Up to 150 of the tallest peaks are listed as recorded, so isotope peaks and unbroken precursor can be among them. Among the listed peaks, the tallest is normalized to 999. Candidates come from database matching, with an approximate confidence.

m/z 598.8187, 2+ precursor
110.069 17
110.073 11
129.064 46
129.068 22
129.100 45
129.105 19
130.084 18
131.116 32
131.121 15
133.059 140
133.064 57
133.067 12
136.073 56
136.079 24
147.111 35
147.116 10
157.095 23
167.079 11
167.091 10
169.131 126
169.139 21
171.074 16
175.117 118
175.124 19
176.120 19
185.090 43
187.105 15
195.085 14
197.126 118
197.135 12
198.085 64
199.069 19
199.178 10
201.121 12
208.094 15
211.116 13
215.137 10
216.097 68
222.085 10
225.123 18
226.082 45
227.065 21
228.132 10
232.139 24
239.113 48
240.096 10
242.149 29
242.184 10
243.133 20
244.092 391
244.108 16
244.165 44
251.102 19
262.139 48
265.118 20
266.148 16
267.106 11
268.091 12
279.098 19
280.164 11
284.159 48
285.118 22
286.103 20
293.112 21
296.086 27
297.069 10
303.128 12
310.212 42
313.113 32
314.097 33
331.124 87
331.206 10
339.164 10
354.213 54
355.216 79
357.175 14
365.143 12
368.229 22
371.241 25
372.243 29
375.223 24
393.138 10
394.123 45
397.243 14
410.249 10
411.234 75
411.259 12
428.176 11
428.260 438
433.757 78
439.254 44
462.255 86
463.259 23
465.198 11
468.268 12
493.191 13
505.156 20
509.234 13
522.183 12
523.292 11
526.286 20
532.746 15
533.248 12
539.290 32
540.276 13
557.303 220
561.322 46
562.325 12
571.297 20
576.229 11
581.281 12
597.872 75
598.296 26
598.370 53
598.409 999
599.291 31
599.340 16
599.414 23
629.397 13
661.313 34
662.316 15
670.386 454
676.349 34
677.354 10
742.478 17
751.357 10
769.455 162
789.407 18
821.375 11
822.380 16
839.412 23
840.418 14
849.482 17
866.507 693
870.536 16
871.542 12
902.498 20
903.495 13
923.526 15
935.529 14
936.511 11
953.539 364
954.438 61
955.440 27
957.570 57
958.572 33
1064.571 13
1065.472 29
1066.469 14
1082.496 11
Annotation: 157.10 int(VG), 167.08 int(SP-18), 169.13 int(PV-28), 175.12 y1, 176.12 y1+i, 185.09 int(SP), 197.13 int(PV), 215.14 int(LE-28), 216.10 a2, 225.12 int(LE-18), 226.08 b2-18, 227.07 b2-17, 232.14 y2, 243.13 int(LE), 244.09 b2, 266.15 int(SPV-18), 284.16 int(SPV), 303.13 a3, 310.21 int(PVL), 313.11 b3-18, 314.10 b3-17, 331.12 b3, 331.21 y3, 397.24 int(SPVL), 410.25 y4-18, 411.23 y4-17, 428.18 b4, 428.26 y4, 433.76 y8^2, 439.25 int(PVLE), 468.27 y9-18^2, 509.23 b5-18, 539.29 y5-18, 540.28 y5-17, 557.30 y5, 670.39 y6, 751.36 b7-18, 769.46 y7, 849.48 y8-17, 866.51 y8, 935.53 y9-18, 936.51 y9-17, 953.54 y9, 1064.57 y10-17
Best hit: N(+0.98)QSPVLEPVGR
Estimated probability: 70%
Runners-up: NQ(+0.98)SPVLEPVGR (30%)
From protein: Ribosomal protein S6 kinase alpha-3 (RPS6KA3, P51812); Position in protein: 713-723

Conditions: The sample under study is from Homo sapiens. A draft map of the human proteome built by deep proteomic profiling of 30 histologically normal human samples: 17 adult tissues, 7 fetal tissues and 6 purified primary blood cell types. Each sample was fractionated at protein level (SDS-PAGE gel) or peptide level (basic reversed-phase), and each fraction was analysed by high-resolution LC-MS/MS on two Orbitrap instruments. Sample conditions: clinical group: histologically normal; time: adult; material: CD8+ T cells; extract: basic reversed-phase peptide fractionation; method: basic reversed-phase fractionation, LTQ Orbitrap Elite; fraction: 21. Protein digestion was performed with trypsin. Precursors were fragmented using HCD.